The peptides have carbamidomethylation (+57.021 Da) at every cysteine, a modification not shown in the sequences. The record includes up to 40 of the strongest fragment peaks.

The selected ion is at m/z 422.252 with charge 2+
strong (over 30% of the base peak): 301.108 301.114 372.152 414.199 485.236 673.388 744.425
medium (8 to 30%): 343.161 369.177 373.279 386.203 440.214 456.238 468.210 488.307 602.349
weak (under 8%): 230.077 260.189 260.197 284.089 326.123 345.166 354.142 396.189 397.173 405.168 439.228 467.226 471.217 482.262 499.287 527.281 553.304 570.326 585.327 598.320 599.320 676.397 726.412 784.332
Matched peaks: y_2+ +IK = 260.197; y_3+ +L = 373.279; y_4+ +D = 488.307; y_5+ +N = 602.349; y_6+ +A = 673.388; y_7+ +A = 744.425; b_5+ = 471.217; y_5-NH3+ = 585.327; y_7-H2O+ = 726.412; int ND = 230.077; int AND = 301.114; int NDL = 343.161; int AAND = 372.152; int ANDL = 414.199
Assignment: VAANDLIK (99%)
Modifications: none | Elemental formula: C37H66N10O12 | Intensity explained: 62% | Cleavages seen: 6 of 7 | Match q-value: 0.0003 | From protein: Large ribosomal subunit protein bL21 (rplU, Q8VW57) | Position in protein: 14-21 | Observed mass: 842.489 Da | Order taken from the database: I7-K8

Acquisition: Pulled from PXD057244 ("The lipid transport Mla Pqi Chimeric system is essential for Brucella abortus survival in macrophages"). This one is from Brucella abortus. Experimental condition: material: cell lysate; extract: Strep-tag affinity pull-down of MpcA (MagStrep XT beads). Proteins were cut into peptides with trypsin. The measurements were made on timsTOF Pro.